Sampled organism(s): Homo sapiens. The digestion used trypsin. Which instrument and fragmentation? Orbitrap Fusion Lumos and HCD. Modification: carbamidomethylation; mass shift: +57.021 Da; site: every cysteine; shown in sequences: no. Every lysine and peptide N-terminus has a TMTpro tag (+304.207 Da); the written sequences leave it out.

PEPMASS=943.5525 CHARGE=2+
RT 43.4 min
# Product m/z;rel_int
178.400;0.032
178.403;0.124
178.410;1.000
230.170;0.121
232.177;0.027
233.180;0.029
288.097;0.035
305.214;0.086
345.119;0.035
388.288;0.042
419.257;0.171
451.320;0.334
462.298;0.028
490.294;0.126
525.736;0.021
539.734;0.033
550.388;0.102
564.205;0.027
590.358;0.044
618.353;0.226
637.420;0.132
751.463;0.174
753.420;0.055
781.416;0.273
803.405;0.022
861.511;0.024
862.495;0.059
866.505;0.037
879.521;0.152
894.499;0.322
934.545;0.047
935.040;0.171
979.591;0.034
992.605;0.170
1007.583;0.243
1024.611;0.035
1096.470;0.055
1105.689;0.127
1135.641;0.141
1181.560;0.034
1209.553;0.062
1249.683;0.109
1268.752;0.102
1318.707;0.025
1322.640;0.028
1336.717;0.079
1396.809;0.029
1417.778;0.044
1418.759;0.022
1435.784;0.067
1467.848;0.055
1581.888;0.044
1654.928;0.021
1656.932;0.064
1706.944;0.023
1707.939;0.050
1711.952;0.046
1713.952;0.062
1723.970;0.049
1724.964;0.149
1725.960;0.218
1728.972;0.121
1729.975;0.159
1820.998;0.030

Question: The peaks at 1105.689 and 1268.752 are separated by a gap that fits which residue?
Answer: The two peaks differ by 163.063; this matches tyrosine (Y), residue mass 163.063.

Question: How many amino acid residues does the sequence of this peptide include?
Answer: The peptide has 11 residues.

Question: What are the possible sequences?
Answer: NAQYLLQNSVK
Reliability: 99%

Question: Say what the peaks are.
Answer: y1 +K (451.32), y2 +V (550.39), y3 +S (637.42), y4 +N (751.46), y5 +Q (879.52), y6 +L (992.61), y7 +L (1105.69), y8 +Y (1268.75), y9 +Q (1396.81), y10 +A (1467.85), b1 +N (419.26), b2 +A (490.29), b3 +Q (618.35), b4 +Y (781.42), b5 +L (894.50), b6 +L (1007.58), b7 +Q (1135.64), b8 +N (1249.68), b9 +S (1336.72), b10 +V (1435.78), y5-18 (861.51), y5-17 (862.50), b9-18 (1318.71), b10-18 (1417.78), b10-17 (1418.76), a2 (462.30), a3 (590.36), a4 (753.42), a5 (866.51), a6 (979.59), precursor-18^2+ (934.55), precursor-17^2+ (935.04), whole tag (305.21)

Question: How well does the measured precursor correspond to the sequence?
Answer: We calculate m/z 943.5532, so the error is -0.7 ppm.

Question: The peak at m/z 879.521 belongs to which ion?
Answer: m/z 879.521 is assigned as y5, that is, the last 5 residues (QNSVK), charge 1+.

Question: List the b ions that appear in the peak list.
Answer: b1, b2, b3, b4, b5, b6, b7, b8, b9 and b10.

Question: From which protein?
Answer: Heterogeneous nuclear ribonucleoprotein K (HNRNPK, P61978), residues 446 to 456.